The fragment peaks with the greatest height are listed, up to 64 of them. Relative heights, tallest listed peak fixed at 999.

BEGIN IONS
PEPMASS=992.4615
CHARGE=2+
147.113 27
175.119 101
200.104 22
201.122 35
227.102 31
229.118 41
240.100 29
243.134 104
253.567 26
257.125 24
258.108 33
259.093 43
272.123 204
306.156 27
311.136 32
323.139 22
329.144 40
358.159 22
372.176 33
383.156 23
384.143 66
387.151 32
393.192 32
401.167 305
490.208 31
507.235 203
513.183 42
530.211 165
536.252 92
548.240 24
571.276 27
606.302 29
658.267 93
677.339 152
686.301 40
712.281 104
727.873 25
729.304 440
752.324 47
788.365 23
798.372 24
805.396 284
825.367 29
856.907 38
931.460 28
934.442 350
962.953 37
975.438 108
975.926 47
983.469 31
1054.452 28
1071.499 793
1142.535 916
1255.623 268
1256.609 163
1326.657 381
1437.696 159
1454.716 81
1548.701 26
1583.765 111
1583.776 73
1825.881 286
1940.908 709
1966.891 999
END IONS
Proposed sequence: [+43.0058]-DLEEQALAHEQAVNSMR 75%
Precursor neutral mass: 1982.908 Da
Labelled peaks:
175.119  y1 +R
306.156  y2 +M
393.192  y3 +S
507.235  y4 +N
606.302  y5 +V
677.339  y6 +A
805.396  y7 +Q
934.442  y8 +E
1071.499  y9 +H
536.252  y9++
1142.535  y10 +A
1255.623  y11 +L
1326.657  y12 +A
1454.716  y13 +Q
1583.765  y14 +E
856.907  y15++ +E
1825.881  y16 +L
272.123  b2 +[+43.0058]-DL
401.167  b3 +E
530.211  b4 +E
658.267  b5 +Q
729.304  b6 +A
490.208  y4-NH3
788.365  y7-NH3
1437.696  y13-NH3
383.156  b3-H2O
712.281  b6-NH3
825.367  b7-NH3
200.104  internal QA
240.100  internal EQ-H2O
243.134  internal LE
258.108  internal EQ
259.093  internal EE
311.136  internal EQA-H2O
329.144  internal EQA
372.176  internal LEE
387.151  internal EEQ

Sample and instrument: organism=Nematostella vectensis. Proteins were subjected to digestion with trypsin. MS used: Q Exactive. Fragment m/z values are singly charged equivalents where a charge could be assigned, and as recorded otherwise.